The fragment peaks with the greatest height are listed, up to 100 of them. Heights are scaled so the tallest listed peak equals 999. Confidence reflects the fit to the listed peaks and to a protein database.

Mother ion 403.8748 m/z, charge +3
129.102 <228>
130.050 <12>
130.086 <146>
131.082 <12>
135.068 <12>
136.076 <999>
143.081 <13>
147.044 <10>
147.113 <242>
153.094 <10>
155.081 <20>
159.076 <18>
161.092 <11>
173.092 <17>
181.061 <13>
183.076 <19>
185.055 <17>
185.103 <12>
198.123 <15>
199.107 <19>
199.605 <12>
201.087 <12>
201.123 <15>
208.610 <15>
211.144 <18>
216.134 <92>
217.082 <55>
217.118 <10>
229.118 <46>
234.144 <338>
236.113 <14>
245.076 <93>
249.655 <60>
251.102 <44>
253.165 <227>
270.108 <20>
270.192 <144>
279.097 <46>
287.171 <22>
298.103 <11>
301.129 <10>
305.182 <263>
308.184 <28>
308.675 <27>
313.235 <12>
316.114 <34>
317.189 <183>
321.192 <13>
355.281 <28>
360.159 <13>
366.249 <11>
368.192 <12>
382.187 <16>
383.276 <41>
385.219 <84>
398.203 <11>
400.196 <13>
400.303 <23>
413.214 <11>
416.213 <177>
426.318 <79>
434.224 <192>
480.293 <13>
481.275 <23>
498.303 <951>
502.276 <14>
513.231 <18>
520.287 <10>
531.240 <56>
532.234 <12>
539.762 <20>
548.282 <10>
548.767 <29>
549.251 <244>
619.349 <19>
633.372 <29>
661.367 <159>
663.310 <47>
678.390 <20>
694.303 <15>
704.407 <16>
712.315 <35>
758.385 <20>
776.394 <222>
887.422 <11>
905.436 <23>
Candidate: LRLDYDEASK
Confidence: confident
Modified residues: none | Elemental formula: C52H84N14O19 | Calculated mass: 1208.6037 Da | Error: -0.9 ppm | Protein: PHD finger protein 14 isoform X1 (LOC113500783, A0A7E5WAL0) | Precursor neutral mass: 1208.603 Da | Residues the ladder does not order: none
What each peak is: 129.102 [y1-18]; 130.086 [y1-17]; 131.082 [internal-AS-28]; 136.076 [Y immonium]; 147.113 [y1]; 153.094 [y3^2]; 159.076 [internal-AS]; 173.092 [internal-EA-28]; 183.076 [internal-EA-18]; 201.087 [internal-EA]; 201.123 [internal-LD-28]; 208.610 [y4-18^2]; 216.134 [y2-18]; 217.082 [internal-DE-28]; 217.118 [y2-17]; 229.118 [internal-LD]; 234.144 [y2]; 245.076 [internal-DE]; 249.655 [b4^2]; 251.102 [internal-DY-28]; 253.165 [b2-17]; 270.192 [b2]; 279.097 [internal-DY]; 287.171 [y3-18]; 298.103 [internal-DEA-18]; 305.182 [y3]; 316.114 [internal-DEA]; 355.281 [a3]; 366.249 [b3-17]; 383.276 [b3]; 385.219 [internal-RLD]; 398.203 [precursor-17^3]; 416.213 [y4-18]; 434.224 [y4]; 480.293 [b4-18]; 481.275 [b4-17]; 498.303 [b4]; 531.240 [y5-18]; 539.762 [y9-18^2]; 548.282 [internal-RLDY]; 548.767 [y9^2]; 549.251 [y5]; 633.372 [a5]; 661.367 [b5]; 694.303 [y6-18]; 712.315 [y6]; 758.385 [b6-18]; 776.394 [b6]; 887.422 [b7-18]; 905.436 [b7]

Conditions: Sample organism: Trichoplusia ni. Recorded for this sample: strain: High Five cells; material: purified recombinant human UBR4/KCMF1/CALM1 complex with copurified insect proteins; extract: HisTrap affinity and size-exclusion purification. Digestion of the proteins employed trypsin. The instrument in this experiment was Orbitrap Exploris 480; ions were fragmented by HCD.